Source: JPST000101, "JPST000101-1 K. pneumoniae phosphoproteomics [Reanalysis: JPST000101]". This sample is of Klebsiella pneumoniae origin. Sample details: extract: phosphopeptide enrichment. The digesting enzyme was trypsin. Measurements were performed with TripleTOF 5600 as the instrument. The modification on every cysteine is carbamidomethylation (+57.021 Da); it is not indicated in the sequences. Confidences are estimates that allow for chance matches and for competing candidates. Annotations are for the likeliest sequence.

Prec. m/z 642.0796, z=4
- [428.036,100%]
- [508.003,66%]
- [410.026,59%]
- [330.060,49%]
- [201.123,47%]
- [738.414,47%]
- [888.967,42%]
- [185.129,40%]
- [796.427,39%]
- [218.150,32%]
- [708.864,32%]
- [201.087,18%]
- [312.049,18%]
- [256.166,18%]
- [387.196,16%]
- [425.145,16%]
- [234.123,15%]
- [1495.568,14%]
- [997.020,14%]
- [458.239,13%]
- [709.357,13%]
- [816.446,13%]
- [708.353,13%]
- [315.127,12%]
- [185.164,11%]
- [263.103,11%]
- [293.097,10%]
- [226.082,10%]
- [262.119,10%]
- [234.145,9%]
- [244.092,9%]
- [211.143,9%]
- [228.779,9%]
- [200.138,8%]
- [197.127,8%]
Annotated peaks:
218.150	y2
816.446	y8
738.414	y13^2+
888.967	y15^2+
185.129	b2
200.138	y2-H2O
201.123	y2-NH3
256.166	internal AIA
315.127	internal AEN
Shortlist:
1. IAENFDVWDFRLDKDELGAIAK (low)